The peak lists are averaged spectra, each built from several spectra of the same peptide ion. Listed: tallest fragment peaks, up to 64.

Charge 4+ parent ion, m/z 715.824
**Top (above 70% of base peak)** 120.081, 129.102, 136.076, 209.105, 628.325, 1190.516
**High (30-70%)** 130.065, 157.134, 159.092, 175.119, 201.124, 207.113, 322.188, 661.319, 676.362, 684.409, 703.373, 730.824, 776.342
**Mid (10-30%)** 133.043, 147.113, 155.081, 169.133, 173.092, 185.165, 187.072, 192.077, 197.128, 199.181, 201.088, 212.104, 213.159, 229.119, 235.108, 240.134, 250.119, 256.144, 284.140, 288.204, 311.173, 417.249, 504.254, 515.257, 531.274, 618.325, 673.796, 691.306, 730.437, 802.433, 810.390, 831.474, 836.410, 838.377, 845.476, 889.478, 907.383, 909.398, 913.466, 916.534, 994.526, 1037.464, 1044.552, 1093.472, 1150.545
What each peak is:
* 175.119 = y1+ +R
* 288.204 = y2+ +L
* 417.249 = y3+ +E
* 661.319 = y5+ +ED
* 776.342 = y6+ +D
* 907.383 = y7+ +M
* 1093.472 = y8+ +W
* 1190.516 = y9+ +P
* 209.105 = b2+ +AH
* 322.188 = b3+ +I
* 673.796 = b14++
* 730.824 = b15++ +N
* 515.257 = y4-NH3+
* 691.306 = b8-H2O+
* 159.092 = immonium W
Call: AHIGGN[Deamidated]GTAGEWGHNPLPWMDEDELR [80%] or AHIGGNGTAGEWGHN[Deamidated]PLPWMDEDELR [10%]
The doubt is over which residue is modified.
Species: Escherichia coli

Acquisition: The material is from Escherichia coli. The method of fragmentation was HCD.